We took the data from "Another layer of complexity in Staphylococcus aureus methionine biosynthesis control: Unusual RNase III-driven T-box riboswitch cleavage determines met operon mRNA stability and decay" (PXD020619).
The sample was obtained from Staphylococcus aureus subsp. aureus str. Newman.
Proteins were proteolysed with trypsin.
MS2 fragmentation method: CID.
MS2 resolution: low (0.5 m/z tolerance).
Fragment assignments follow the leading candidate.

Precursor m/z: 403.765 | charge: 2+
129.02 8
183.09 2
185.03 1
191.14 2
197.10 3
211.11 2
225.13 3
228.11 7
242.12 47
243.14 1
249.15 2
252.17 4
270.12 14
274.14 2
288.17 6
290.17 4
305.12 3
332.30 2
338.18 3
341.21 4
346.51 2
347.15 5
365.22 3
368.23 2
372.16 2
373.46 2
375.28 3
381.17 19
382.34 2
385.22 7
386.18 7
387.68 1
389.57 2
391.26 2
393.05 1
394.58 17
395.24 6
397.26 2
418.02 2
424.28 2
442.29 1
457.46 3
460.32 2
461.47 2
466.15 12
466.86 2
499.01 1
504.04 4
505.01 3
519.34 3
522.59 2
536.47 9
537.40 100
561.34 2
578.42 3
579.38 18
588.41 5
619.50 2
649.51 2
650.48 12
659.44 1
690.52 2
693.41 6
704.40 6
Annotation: 252.17: y2 | 365.22: y3 | 466.15: y4 | 242.12: b2 | 341.21: b3 | 347.15: y3-H2O | 225.13: b2-NH3 | 537.40: b5-H2O | 394.58: prec-H2O 2+
ID: QLVTLPK(+8.01) (good)
Modifications: a heavy SILAC label on K7; Formula: C31[13C]6H67N7[15N]2O10; Monoisotopic mass: 805.5153 Da; Bond coverage: 4 of 6; Protein: Uncharacterized protein (NWMN_2276, A0A0H3KA64); Neutral mass: 805.515 Da; Residues the ladder does not order: Q1-L2, P6-K7